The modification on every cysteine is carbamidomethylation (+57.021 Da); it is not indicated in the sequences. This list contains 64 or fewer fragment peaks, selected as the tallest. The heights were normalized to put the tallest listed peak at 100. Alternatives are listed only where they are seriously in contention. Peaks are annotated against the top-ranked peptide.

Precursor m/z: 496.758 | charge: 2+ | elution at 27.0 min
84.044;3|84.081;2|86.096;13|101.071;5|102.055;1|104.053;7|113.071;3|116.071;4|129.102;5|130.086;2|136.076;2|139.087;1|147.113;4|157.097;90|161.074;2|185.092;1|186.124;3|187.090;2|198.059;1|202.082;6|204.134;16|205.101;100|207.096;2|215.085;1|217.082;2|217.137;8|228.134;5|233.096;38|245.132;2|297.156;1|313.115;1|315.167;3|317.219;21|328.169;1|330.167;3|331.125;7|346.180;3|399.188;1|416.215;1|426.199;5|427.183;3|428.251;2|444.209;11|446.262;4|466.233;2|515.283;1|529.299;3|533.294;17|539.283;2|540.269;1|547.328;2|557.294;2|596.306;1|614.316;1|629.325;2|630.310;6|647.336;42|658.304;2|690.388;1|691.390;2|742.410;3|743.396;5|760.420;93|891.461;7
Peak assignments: imm E-H2O = 84.044, imm K-NH3 = 84.081, imm L/I = 86.096, imm E = 102.055, imm M = 104.053, y1-H2O = 129.102, y1-NH3 = 130.086, y1 = 147.113, y2-H2O = 186.124, int NS = 202.082, y2 = 204.134, a2 = 205.101, b2-H2O = 215.085, int SE = 217.082, int ML-CO = 217.137, int LN = 228.134, b2 = 233.096, int ML = 245.132, int NSE-H2O = 313.115, y6-H2O++ = 315.167, y3 = 317.219, b3-H2O = 328.169, int SEL = 330.167, int NSE = 331.125, b3 = 346.180, y4-H2O = 428.251, int LNSE = 444.209, y4 = 446.262, y5-H2O = 515.283, y5 = 533.294, y6-H2O = 629.325, y6-NH3 = 630.310, y6 = 647.336, y7-H2O = 742.410, y7-NH3 = 743.396, y7 = 760.420, y8 = 891.461
What it could be:
1) TMLNSELGK (prob. 99%)
Mods: none
Molecular formula: C41H73N11O15S
Calculated mass: 991.5008 Da
Bond coverage: 8 of 8
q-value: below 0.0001

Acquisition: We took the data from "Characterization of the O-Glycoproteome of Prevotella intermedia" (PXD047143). The sample was prepared from Prevotella intermedia ATCC 25611 = DSM 20706. Conditions of this sample: strain: ATCC 25611. Cleavage enzyme: trypsin. Measured on Orbitrap Fusion Lumos.